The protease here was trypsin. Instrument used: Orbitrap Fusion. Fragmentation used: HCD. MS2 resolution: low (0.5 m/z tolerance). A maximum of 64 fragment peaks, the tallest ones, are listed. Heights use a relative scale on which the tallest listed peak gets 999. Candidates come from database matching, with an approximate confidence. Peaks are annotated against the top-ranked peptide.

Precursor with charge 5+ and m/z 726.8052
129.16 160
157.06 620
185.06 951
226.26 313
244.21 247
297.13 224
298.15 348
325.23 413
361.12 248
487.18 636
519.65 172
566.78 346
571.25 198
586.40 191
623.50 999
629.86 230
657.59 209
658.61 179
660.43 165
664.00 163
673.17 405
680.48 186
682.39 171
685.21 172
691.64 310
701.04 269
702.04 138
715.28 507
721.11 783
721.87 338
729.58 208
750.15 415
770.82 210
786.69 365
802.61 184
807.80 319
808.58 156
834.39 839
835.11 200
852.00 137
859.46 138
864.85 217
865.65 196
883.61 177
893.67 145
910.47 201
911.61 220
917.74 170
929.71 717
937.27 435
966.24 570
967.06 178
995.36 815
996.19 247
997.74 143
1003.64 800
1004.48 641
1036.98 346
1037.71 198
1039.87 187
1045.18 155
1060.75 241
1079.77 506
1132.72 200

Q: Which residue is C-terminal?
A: Lysine, written K.

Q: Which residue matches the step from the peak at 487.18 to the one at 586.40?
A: The match is valine (V): gap 99.22, residue mass 99.07.

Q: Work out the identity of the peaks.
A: 487.18: y4+; 244.21: y4++; 586.40: y5+ +V; 883.61: y8+ +IIA; 750.15: y14++; 864.85: y16++ +DD; 929.71: y17++ +E; 995.36: y18++ +M; 664.00: y18+++; 786.69: y22+++; 852.00: y24+++ +PV; 966.24: y27+++ +SVR; 1003.64: y28+++ +I; 185.06: b2+ +AI; 298.15: b3+ +I; 715.28: b15++; 157.06: a2+

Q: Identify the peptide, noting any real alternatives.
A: AIIPGAVISVRPVGVLVMEDDGGEDEKIIAVPSRK (99%)

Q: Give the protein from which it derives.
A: Inorganic pyrophosphatase (ppa, A0A1S1P3D7), residues 79 to 113.

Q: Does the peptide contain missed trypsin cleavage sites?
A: Cleavage was missed after K27 and R34, for a total of 2.